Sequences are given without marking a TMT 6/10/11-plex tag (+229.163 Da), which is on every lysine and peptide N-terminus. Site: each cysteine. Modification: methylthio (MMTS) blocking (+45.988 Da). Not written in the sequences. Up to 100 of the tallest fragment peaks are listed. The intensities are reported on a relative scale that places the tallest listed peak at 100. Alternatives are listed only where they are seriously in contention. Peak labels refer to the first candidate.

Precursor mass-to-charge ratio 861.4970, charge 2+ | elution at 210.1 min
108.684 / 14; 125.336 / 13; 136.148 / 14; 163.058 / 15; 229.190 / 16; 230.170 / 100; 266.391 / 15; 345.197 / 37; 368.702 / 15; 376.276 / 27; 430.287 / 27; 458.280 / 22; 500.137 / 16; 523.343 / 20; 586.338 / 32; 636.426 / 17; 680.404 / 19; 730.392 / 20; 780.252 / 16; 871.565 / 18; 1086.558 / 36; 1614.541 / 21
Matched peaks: [(376.276, "y1 +K"), (523.343, "y2 +F"), (636.426, "y3 +I"), (345.197, "b1 +D"), (458.280, "b2 +I"), (586.338, "b3 +Q"), (730.392, "b5 +GS"), (1086.558, "b8 +LQD"), (430.287, "a2"), (230.170, "cleaved tag")]
Interpretation: DIQGSLQDIFK
Probability: 0.99
Mods: only the fixed ones
Formula: C72[13C]8H130N16[15N]2O23
Theoretical neutral mass: 1720.9765 Da
Error: +1.7 ppm
Explained intensity: 64%
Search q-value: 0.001
Order taken from the database: G4-S5, L6-D8

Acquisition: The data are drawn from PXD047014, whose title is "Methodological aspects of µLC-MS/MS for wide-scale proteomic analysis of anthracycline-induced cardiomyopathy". Sample: Oryctolagus cuniculus. Experimental condition: strain: New Zealand White; material: left ventricular myocardium; tmt channels: daunorubicin-treated and saline control, 3 animals each. Digested with trypsin. Mass spectrometer: Q Exactive. Fragmentation method: HCD.